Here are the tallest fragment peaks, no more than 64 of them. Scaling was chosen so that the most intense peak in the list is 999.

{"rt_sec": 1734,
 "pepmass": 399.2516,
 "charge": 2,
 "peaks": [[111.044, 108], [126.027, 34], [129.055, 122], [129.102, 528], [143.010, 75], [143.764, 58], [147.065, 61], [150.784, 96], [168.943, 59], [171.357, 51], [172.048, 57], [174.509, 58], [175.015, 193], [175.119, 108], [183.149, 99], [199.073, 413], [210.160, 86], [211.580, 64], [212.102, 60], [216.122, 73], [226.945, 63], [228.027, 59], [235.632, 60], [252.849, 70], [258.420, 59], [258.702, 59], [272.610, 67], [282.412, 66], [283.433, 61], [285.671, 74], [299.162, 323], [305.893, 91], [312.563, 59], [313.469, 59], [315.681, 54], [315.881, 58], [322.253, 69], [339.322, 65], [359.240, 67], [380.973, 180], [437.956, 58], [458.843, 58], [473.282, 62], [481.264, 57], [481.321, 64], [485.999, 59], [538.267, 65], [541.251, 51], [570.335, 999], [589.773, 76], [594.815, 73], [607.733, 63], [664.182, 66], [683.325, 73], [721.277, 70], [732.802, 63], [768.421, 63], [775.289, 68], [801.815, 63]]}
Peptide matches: {"KVPNLAR": "very likely, 95%"}
Molecular formula: C35H64N12O9
Calculated monoisotopic mass: 796.4919 Da
Share of listed intensity explained: 22%
Bonds covered: 4 of 6
Protein: TOG domain-containing protein (CHLRE_14g633750v5, A0A2K3CZ10)
Protein positions: 312-318
Taxon: Chlamydomonas reinhardtii
Fragment assignments:
  175.119 y1
  210.160 b2-H2O
  285.671 y5++
  359.240 y3
  473.282 y4
  570.335 y5

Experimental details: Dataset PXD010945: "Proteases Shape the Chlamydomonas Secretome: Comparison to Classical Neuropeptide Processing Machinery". The specimen is from Chlamydomonas reinhardtii. Conditions of this sample: material: soluble secretome of mating gametes; extract: SDS-PAGE gel slice, tryptic digest. Digestion was done with trypsin. Instrument = Orbitrap Fusion.